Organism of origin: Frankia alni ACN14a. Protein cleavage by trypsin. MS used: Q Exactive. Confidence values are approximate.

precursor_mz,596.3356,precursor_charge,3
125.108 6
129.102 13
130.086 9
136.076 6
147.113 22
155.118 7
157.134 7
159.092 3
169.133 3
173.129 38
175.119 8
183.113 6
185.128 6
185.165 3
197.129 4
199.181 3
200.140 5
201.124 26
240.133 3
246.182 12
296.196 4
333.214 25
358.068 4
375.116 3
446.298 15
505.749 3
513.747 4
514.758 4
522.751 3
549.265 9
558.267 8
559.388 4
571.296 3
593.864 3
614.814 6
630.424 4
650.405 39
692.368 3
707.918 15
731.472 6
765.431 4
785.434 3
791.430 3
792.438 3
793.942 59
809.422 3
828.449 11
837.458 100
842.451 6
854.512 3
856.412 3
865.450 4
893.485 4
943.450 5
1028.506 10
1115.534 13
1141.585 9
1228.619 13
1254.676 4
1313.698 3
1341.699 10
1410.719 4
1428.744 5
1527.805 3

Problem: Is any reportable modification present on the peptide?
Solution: The answer is no.

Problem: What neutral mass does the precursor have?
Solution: Take the m/z, subtract 1.00728, multiply what remains by 3, and you get 1785.985 Da.

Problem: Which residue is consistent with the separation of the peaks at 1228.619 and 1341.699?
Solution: The spacing comes out at 113.080. That corresponds to leucine or isoleucine (L/I), residue mass 113.084.

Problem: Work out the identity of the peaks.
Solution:
147.113: y(1) +K
246.182: y(2) +V
333.214: y(3) +S
446.298: y(4) +I
559.388: y(5) +I
630.424: y(6) +A
731.472: y(7) +T
593.864: y(11)++
650.405: y(12)++ +I
707.918: y(13)++ +D
765.431: y(14)++ +D
793.942: y(15)++ +G
837.458: y(16)++ +S
201.124: b(2) +LS
943.450: b(9)
1228.619: b(12) +LTA
614.814: b(12)++
1341.699: b(13) +I
129.102: y(1)-H2O
130.086: y(1)-NH3
785.434: y(15)-NH3++
828.449: y(16)-H2O++
183.113: b(2)-H2O
240.133: b(3)-H2O
173.129: a(2)
157.134: AI-CO internal
185.128: AI internal
375.116: SGDD internal

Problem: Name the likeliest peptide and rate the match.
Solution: LSGDDIREGLTAIISVK, firm, 99%

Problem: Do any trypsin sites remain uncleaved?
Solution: 1 altogether: after R7.

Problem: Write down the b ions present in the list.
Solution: b2, b9, b12 and b13.

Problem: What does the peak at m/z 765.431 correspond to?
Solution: The ion y(14)++ gives the peak at m/z 765.431; it corresponds to the last 14 residues (DDIREGLTAIISVK), charge 2+.

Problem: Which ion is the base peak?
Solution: mz=837.458; ion=y(16)++; description=the last 16 residues (SGDDIREGLTAIISVK), charge 2+